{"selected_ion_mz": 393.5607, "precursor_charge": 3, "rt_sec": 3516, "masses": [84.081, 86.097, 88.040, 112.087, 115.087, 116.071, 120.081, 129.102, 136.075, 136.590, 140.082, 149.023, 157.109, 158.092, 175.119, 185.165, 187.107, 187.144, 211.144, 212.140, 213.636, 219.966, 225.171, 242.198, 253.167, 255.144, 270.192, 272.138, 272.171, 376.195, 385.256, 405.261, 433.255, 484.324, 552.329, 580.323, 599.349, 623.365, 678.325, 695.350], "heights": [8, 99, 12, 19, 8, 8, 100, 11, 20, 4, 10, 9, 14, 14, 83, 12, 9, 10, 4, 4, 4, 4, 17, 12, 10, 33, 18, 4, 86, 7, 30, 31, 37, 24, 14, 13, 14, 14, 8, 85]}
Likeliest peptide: RLYFDVIPR
ID confidence: high, 99%
Molecular formula: C56H87N15O13
Explained intensity: 85%
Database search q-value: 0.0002
Precursor neutral mass: 1177.660 Da
What each peak is: imm(L/I) (86.097), imm(D) (88.040), imm(R-NH3) (112.087), imm(F) (120.081), imm(Y) (136.075), y2++ (136.590), y1-H2O (157.109), y1-NH3 (158.092), y1 (175.119), int IP (211.144), a2 (242.198), b2-NH3 (253.167), y2-NH3 (255.144), b2 (270.192), y2 (272.171), y3 (385.256), a3 (405.261), b3 (433.255), y4 (484.324), a4 (552.329), b4 (580.323), y5 (599.349), b5-NH3 (678.325), b5 (695.350)

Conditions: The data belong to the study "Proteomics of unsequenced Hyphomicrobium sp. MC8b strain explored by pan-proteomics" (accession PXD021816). Sample source (organism): Hyphomicrobium sp. MC8b. Digestion of the proteins employed trypsin. Spectrometer: Q Exactive HF.